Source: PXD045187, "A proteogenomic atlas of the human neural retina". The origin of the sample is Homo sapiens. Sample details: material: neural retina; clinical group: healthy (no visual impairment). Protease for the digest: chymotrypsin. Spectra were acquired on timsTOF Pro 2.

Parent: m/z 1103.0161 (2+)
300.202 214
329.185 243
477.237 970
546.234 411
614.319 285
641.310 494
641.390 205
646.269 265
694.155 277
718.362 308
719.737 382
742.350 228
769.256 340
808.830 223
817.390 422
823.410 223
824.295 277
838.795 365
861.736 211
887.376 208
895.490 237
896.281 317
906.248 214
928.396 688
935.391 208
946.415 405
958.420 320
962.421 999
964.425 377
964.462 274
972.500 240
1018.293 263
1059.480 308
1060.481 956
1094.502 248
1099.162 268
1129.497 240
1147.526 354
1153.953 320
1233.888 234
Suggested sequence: NTDNTLGTEIAIEDQIC[Carbamidomethyl]QGL (confidence 90%)
Monoisotopic mass: 2204.0267 Da
Cleavages seen: 6 of 19
From protein: Non-selective voltage-gated ion channel VDAC2 (VDAC2, P45880)
Location: 87-106
Protein's organism: Homo sapiens
Precursor neutral mass: 2204.018 Da
Stretches of unproven order: N1-T5, L6-T8, A11-I12, E13-D14, Q15-L20
Marked peaks: 329.185 is NTL internal, 546.234 is b5+, 641.310 is b6-H2O+, 718.362 is y6+, 817.390 is b8+, 928.396 is b9-H2O+, 946.415 is b9+, 962.421 is y8+, 1059.480 is b10+, 1094.502 is precursor-NH3++, 1129.497 is y10-NH3+